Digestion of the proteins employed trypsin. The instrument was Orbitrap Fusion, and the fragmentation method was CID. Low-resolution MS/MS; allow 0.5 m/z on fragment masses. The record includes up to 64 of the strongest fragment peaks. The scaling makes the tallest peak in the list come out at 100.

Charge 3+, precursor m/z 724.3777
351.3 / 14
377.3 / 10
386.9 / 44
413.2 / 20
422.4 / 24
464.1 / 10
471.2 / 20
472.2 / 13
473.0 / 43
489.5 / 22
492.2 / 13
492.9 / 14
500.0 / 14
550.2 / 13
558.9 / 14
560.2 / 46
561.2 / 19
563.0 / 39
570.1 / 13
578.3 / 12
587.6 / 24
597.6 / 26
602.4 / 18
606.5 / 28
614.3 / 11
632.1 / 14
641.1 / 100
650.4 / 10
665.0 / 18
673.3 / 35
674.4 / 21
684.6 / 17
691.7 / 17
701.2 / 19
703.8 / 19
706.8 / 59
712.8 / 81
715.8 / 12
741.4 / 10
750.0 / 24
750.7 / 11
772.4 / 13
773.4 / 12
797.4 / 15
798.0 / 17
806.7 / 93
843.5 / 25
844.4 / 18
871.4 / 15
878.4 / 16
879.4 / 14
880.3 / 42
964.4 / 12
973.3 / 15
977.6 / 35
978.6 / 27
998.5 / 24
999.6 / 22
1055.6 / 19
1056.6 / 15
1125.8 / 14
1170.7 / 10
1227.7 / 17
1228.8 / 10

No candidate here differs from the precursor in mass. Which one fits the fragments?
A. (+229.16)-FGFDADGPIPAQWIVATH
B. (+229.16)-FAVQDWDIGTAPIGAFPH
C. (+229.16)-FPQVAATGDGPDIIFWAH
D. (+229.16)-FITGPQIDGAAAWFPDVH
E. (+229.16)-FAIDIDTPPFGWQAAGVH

Best fit: C

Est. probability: 99%
Assigned peaks:
377.3 b1
386.9 b5(2+)
413.2 y3
558.9 b9(2+)
560.2 y4
561.2 y4+i
578.3 b10-H2O(2+)
602.4 b3
614.3 y11(2+)
665.0 y12(2+)
673.3 y5
750.0 b13(2+)
772.4 b5
806.7 b14(2+)
843.5 b6
880.3 b15(2+)
973.3 b16(2+)
998.5 y8
1055.6 y9
1056.6 y9+i
1170.7 y10
1227.7 y11
1228.8 y11+i